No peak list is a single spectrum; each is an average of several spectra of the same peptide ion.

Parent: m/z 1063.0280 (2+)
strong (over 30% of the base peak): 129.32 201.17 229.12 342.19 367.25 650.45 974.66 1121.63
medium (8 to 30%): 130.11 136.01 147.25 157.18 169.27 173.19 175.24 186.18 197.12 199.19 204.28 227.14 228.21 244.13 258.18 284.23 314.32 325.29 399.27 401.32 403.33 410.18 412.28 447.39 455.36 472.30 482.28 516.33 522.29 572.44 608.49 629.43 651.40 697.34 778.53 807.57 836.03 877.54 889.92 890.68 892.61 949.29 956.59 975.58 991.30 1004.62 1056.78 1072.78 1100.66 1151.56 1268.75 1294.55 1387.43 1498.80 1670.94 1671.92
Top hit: DIILGDDDFFPVKPADYGK, probability 0.99
PTMs: none
Calculated mass: 2124.0415 Da
Matched intensity: 65%
Bond coverage: 15 of 18
Order not shown by the fragments: D1-I2, P14-A15
Explained peaks: {"974.66": "y9", "650.45": "y6", "201.17": "a2", "229.12": "b2", "342.19": "b3", "129.32": "y1-H2O", "367.25": "y3", "1121.63": "y10", "778.53": "y7", "975.58": "y9 13C", "892.61": "y16++", "1670.94": "y15", "836.03": "y15++", "136.01": "immonium Y", "325.29": "b3-NH3", "651.40": "y6 13C", "1268.75": "y11", "314.32": "a3", "1671.92": "y15 13C", "147.25": "y1", "455.36": "b4", "949.29": "y17++", "204.28": "y2", "1004.62": "b9", "186.18": "y2-H2O", "1151.56": "b10", "482.28": "y4", "956.59": "y9-H2O", "807.57": "y14++", "1498.80": "y13", "877.54": "y8"}

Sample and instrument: Sample from Zea mays. Fragmentation was carried out by HCD. Expect fragment mass errors of up to 0.5 m/z.